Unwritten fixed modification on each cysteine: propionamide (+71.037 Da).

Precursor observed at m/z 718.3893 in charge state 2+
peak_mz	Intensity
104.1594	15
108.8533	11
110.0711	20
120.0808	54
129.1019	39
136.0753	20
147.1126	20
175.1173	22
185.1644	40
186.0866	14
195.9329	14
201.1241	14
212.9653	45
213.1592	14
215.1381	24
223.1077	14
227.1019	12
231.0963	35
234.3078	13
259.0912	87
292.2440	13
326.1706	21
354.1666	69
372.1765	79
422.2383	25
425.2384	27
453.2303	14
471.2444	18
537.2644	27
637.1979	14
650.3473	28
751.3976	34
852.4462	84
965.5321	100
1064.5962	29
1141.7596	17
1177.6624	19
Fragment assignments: 147.11 is y1 +K, 422.24 is y3 +FQ, 537.26 is y4 +D, 650.35 is y5 +L, 751.40 is y6 +T, 852.45 is y7 +T, 965.53 is y8 +L, 1064.60 is y9 +V, 259.09 is b2 +EE, 372.18 is b3 +L, 471.24 is b4 +V, 129.10 is y1-H2O, 354.17 is b3-H2O, 453.23 is b4-H2O, 231.10 is a2, 185.16 is LV-CO internal, 213.16 is LV internal, 215.14 is LT internal, 120.08 is F immonium
Peptide: EELVLTTLDFQK 0.99
Mods: none
Molecular formula: C65H106N14O22
Monoisotopic mass: 1434.7606 Da
Mass error: +2.4 ppm
Protein: Peroxisomal ATPase PEX1 (PEX1, E1BPU3)
Position in protein: 804-815
Protein's organism: Bos taurus
Measured neutral mass: 1434.764 Da
Order not fixed by the main ion series: F10-Q11

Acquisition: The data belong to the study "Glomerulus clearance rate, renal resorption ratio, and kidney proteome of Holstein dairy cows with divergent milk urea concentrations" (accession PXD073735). The sample originates from Bos taurus. Experimental condition: strain: German Holstein; material: kidney cortex and medulla; medium: total mixed ration, 15% crude protein. Protease used: trypsin. The instrument in this experiment was Q Exactive HF.